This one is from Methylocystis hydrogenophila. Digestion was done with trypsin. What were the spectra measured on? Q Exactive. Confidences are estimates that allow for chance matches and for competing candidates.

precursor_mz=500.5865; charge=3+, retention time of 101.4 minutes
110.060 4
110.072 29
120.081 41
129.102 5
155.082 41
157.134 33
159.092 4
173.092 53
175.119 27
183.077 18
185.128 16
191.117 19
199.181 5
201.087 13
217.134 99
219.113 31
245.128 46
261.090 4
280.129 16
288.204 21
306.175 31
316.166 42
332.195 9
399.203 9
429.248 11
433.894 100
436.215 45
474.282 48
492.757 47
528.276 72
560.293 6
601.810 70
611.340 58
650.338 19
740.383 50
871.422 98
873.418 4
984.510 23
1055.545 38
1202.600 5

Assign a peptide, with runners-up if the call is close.
EAPFAIMEHWLR (prob. 99%)

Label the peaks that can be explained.
110.072 is Imm-H, 120.081 is Imm-F, 157.134 is int(AI-CO), 159.092 is Imm-W, 173.092 is a2, 175.119 is y1, 183.077 is b2-H2O, 185.128 is int(AI), 191.117 is int(FA-CO), 201.087 is b2, 217.134 is int(PF-CO), 219.113 is int(FA), 245.128 is int(PF), 261.090 is int(ME), 280.129 is b3-H2O, 288.204 is y2, 306.175 is y4 2+, 316.166 is int(APF), 332.195 is int(FAI), 429.248 is int(PFAI), 433.894 is y10 3+, 436.215 is y6 2+, 474.282 is y3, 492.757 is y7 2+, 528.276 is y8 2+, 560.293 is int(PFAIM), 601.810 is y9 2+, 611.340 is y4, 650.338 is y10 2+, 740.383 is y5, 871.422 is y6, 984.510 is y7, 1055.545 is y8